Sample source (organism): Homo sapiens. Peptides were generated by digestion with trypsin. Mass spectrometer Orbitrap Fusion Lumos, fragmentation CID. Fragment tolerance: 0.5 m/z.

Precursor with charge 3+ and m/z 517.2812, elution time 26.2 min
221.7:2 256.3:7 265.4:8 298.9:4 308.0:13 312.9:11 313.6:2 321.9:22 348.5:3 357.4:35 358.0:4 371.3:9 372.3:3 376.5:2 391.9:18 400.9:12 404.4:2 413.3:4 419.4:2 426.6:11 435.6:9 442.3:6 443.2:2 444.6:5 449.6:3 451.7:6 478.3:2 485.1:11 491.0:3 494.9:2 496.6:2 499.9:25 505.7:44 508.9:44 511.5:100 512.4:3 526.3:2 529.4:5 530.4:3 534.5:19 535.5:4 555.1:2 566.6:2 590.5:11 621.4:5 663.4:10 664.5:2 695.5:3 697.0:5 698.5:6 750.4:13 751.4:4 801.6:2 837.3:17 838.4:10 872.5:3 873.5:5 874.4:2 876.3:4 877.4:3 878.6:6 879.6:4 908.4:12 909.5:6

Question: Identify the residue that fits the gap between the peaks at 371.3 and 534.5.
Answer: The residue matching the gap of 163.2 is tyrosine (Y), residue mass 163.1.

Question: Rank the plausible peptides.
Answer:
1. [TMTpro]-HSLASSEYPVR	0.99

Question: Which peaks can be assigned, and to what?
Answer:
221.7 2 n/a
256.3 7 n/a
265.4 8 b2²⁺
298.9 4 n/a
308.0 13 n/a
312.9 11 n/a
313.6 2 n/a
321.9 22 b3²⁺
348.5 3 n/a
357.4 35 b4²⁺
358.0 4 n/a
371.3 9 y3
372.3 3 y3 13C
376.5 2 n/a
391.9 18 b5-H2O²⁺
400.9 12 b5²⁺
404.4 2 n/a
413.3 4 n/a
419.4 2 y7²⁺
426.6 11 n/a
435.6 9 b6-H2O²⁺
442.3 6 b1
443.2 2 b1 13C
444.6 5 n/a
449.6 3 n/a
451.7 6 n/a
478.3 2 n/a
485.1 11 n/a
491.0 3 n/a
494.9 2 n/a
496.6 2 n/a
499.9 25 b7-H2O²⁺
505.7 44 n/a
508.9 44 b7²⁺
511.5 100 n/a
512.4 3 n/a
526.3 2 n/a
529.4 5 b2
530.4 3 n/a
534.5 19 y4
535.5 4 y4 13C
555.1 2 n/a
566.6 2 n/a
590.5 11 b8²⁺
621.4 5 n/a
663.4 10 y5
664.5 2 y5 13C
695.5 3 b4-H2O
697.0 5 n/a
698.5 6 n/a
750.4 13 y6
751.4 4 y6 13C
801.6 2 n/a
837.3 17 y7
838.4 10 y7 13C
872.5 3 n/a
873.5 5 n/a
874.4 2 n/a
876.3 4 n/a
877.4 3 n/a
878.6 6 n/a
879.6 4 n/a
908.4 12 y8
909.5 6 y8 13C